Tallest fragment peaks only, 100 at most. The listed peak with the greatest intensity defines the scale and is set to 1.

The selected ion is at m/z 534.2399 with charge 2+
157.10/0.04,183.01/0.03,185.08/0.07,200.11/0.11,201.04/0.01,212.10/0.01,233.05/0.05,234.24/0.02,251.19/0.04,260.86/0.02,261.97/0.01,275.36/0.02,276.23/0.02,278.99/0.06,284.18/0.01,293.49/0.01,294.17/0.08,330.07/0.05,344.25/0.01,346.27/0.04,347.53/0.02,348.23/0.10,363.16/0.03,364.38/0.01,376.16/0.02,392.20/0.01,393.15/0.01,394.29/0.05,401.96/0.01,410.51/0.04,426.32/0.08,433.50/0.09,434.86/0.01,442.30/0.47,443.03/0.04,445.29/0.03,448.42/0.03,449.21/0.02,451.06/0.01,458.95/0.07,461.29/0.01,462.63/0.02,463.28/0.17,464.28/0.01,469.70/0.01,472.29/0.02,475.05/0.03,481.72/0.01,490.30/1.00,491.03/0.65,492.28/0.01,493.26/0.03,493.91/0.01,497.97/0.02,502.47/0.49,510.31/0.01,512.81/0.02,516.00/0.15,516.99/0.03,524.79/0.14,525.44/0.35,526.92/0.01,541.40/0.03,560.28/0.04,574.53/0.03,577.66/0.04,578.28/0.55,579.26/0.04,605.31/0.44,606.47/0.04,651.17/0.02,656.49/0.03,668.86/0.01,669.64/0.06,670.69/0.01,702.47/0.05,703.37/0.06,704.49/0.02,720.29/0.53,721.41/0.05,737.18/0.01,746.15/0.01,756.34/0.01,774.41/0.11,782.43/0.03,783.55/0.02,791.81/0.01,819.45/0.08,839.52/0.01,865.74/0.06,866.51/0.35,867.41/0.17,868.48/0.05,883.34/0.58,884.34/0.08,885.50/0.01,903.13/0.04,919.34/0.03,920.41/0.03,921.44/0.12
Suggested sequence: SPYDDPVM[+15.9949]K
Reliability: high
Modifications: oxidation on M8; Mass error: +1.1 ppm; Share of listed intensity explained: 64%; Backbone bonds with an ion: 7 of 8
Assignments: 294.17 y2, 490.30 y4, 605.31 y5, 720.29 y6, 883.34 y7, 442.30 y7++, 491.03 y8++, 185.08 b2, 348.23 b3, 463.28 b4, 578.28 b5, 774.41 b7, 921.44 b8, 703.37 y6-NH3, 433.50 y7-H2O++, 445.29 b4-H2O, 560.28 b5-H2O, 157.10 a2, 525.44 prec-H2O++, 464.28 b4 isotope, 579.26 b5 isotope, 606.47 y5 isotope, 704.49 y6-NH3 isotope, 721.41 y6 isotope, 884.34 y7 isotope

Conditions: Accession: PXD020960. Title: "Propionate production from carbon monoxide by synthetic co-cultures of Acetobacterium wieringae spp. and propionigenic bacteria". The study covers Acetobacterium wieringae and Anaerotignum neopropionicum DSM 3847. Recorded for this sample: strain: Acetobacterium wieringae strain JM + Anaerotignum neopropionicum DSM 3847; material: cell pellet; treatment: carbon monoxide with 20 mM acetate; medium: basal medium with 1 mM formate, 0.1 g/L yeast extract, 20 mM acetate, CO/N2/CO2 (50:30:20) headspace; time: day 15; extract: SDS lysate, in-gel trypsin digest; fraction: gel slice 3. Digestion of the proteins employed trypsin. These are CID spectra acquired on LTQ Orbitrap. Expect fragment mass errors of up to 0.5 m/z.